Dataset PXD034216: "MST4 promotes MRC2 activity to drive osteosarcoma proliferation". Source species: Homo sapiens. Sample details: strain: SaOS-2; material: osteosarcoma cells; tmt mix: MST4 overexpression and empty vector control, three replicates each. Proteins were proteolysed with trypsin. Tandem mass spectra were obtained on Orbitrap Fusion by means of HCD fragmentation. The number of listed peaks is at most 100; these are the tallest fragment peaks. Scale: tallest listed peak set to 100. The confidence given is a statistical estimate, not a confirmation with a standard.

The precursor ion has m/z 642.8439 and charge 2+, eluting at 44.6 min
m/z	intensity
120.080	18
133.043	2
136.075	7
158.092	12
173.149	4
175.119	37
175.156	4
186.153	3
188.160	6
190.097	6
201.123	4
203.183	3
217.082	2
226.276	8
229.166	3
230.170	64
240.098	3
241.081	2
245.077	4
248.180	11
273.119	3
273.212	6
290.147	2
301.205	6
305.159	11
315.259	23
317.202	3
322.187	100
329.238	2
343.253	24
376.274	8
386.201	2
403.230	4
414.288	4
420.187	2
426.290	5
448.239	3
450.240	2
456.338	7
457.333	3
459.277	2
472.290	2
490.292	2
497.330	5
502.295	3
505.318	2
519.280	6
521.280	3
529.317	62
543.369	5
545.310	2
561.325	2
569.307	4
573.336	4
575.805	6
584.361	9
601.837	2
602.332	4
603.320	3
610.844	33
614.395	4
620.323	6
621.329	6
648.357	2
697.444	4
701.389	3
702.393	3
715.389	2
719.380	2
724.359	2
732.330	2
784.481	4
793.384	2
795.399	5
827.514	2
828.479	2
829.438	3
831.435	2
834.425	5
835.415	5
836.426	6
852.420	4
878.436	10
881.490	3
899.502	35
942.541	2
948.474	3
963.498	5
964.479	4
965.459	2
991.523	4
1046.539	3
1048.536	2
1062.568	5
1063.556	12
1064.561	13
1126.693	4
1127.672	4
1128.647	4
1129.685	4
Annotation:
mz,ion
175.119,y1 +R
322.187,y2 +F
724.359,y6
795.399,y7 +A
343.253,b1 +[TMT6plex]-L
490.292,b2 +M[Oxidation]
561.325,b3 +A
648.357,b4 +S
963.498,b7 +LSD
158.092,y1-NH3
305.159,y2-NH3
420.187,y3-NH3
878.436,y8-CH4SO
426.290,b2-CH4SO
497.330,b3-CH4SO
584.361,b4-CH4SO
697.444,b5-CH4SO
899.502,b7-CH4SO
315.259,a1
610.844,p-CH4SO++
120.080,F immonium
230.170,tag ion
Best candidate: [TMT6plex]-LM[Oxidation]ASLSDFR, probability 0.99
Mods: a TMT 6/10/11-plex tag on the N-terminus and oxidation on M2
Elemental formula: C53[13C]4H94N13[15N]O17S
Backbone bonds with an ion: 6 of 8
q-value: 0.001
Species: Homo sapiens
Neutral mass: 1283.673 Da